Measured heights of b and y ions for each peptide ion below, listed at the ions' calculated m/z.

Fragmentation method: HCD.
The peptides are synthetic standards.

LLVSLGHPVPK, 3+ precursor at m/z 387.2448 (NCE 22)
(147.113,3) <y1>
(227.175,43) <b2>
(244.166,15) <y2>
(289.176,1) <y5++>
(317.687,3) <y6++>
(326.244,2) <b3>
(374.229,13) <y7++>
(417.745,38) <y8++>
(440.287,9) <y4>
(458.784,3) <b9++>
(467.279,100) <y9++>
(523.821,18) <y10++>
(577.346,3) <y5>
(634.367,12) <y6>
(747.451,10) <y7>
(834.483,17) <y8>

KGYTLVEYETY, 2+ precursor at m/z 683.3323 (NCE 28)
(182.081,90) <y1>
(283.129,100) <y2>
(349.187,4) <b3>
(396.219,4) <b7++>
(412.171,3) <y3>
(450.235,5) <b4>
(477.750,3) <b8++>
(542.271,5) <b9++>
(563.319,14) <b5>
(575.235,2) <y4>
(592.795,14) <b10++>
(662.387,35) <b6>
(704.277,2) <y5>
(791.430,55) <b7>
(803.346,1) <y6>
(954.493,40) <b8>
(1083.536,83) <b9>
(1184.583,30) <b10>

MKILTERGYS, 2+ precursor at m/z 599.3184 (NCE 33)
(106.050,2) <y1>
(260.143,43) <b2>
(373.227,37) <b3>
(482.236,5) <y4>
(486.311,4) <b4>
(533.798,18) <y9++>
(546.797,2) <b9++>
(611.278,7) <y5>
(712.326,40) <y6>
(825.410,84) <y7>
(938.494,100) <y8>
(1066.589,7) <y9>

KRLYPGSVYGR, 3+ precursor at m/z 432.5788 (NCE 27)
(175.119,6) <y1>
(198.106,5) <y3++>
(232.140,18) <y2>
(247.640,6) <y4++>
(281.179,9) <b4++>
(285.203,2) <b2>
(291.156,2) <y5++>
(329.705,19) <b5++>
(358.216,18) <b6++>
(368.193,32) <y7++>
(395.204,100) <y3>
(398.287,2) <b3>
(401.732,24) <b7++>
(451.266,8) <b8++>
(494.272,24) <y4>
(561.351,22) <b4>
(581.304,23) <y5>
(584.317,2) <y10++>
(638.326,28) <y6>
(715.425,6) <b6>
(735.378,8) <y7>
(802.457,8) <b7>
(901.525,2) <b8>

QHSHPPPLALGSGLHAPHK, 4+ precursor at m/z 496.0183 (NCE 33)
(147.113,51) <y1>
(245.611,6) <b4++>
(266.125,21) <b2>
(284.172,36) <y2>
(295.164,30) <y5++>
(342.664,8) <b6++>
(353.157,7) <b3>
(380.217,6) <y7++>
(381.224,100) <y3>
(423.733,6) <y8++>
(433.251,15) <y13+++>
(447.733,5) <b8++>
(452.262,69) <y4>
(465.602,58) <y14+++>
(483.251,14) <b9++>
(490.216,38) <b4>
(497.953,35) <y15+++>
(508.785,41) <y10++>
(544.304,53) <y11++>
(587.268,13) <b5>
(589.320,45) <y5>
(600.846,16) <y12++>
(612.320,8) <b18+++>
(618.336,5) <y18+++>
(649.372,57) <y13++>
(697.899,62) <y14++>
(702.405,7) <y6>
(746.425,17) <y15++>
(759.426,19) <y7>
(846.458,21) <y8>
(903.480,63) <y9>
(965.495,5) <b9>
(1016.564,24) <y10>
(1087.601,24) <y11>
(1200.685,6) <y12>

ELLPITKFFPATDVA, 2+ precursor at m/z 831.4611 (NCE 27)
(189.123,14) <y2>
(243.134,100) <b2>
(356.218,37) <b3>
(405.198,6) <y4>
(453.271,4) <b4>
(566.355,4) <b5>
(573.288,41) <y6>
(593.847,3) <b10++>
(629.366,4) <b11++>
(653.856,24) <y12++>
(667.403,3) <b6>
(710.398,5) <y13++>
(720.356,6) <y7>
(737.403,13) <b13++>
(786.937,4) <b14++>
(942.566,7) <b8>
(995.520,4) <y9>
(1089.634,46) <b9>
(1096.567,7) <y10>
(1257.724,7) <b11>
(1306.704,59) <y12>
(1358.772,3) <b12>
(1473.799,16) <b13>

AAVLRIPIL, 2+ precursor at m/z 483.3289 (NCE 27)
(132.102,30) <y1>
(143.081,31) <b2>
(242.150,25) <b3>
(245.186,4) <y2>
(312.713,9) <b6++>
(342.239,32) <y3>
(361.240,63) <b7++>
(412.292,30) <y7++>
(417.782,12) <b8++>
(447.810,2) <y8++>
(455.323,6) <y4>
(511.335,23) <b5>
(611.424,39) <y5>
(624.419,62) <b6>
(724.508,100) <y6>
(823.576,81) <y7>
(834.556,50) <b8>
(894.614,6) <y8>

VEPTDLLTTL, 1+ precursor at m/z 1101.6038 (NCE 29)
(229.118,11) <b2>
(233.150,4) <y2>
(326.171,4) <b3>
(334.197,5) <y3>
(427.219,100) <b4>
(447.281,4) <y4>
(542.246,15) <b5>
(560.365,4) <y5>
(655.330,91) <b6>
(675.392,2) <y6>
(768.414,97) <b7>
(869.461,34) <b8>
(873.493,84) <y8>
(970.509,13) <b9>
(1002.535,2) <y9>

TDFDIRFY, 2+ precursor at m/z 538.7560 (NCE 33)
(182.081,16) <y1>
(217.082,41) <b2>
(329.150,5) <y2>
(364.150,2) <b3>
(430.719,2) <y6++>
(479.177,3) <b4>
(485.251,18) <y3>
(598.335,100) <y4>
(713.362,54) <y5>
(748.362,5) <b6>
(860.430,68) <y6>
(975.457,23) <y7>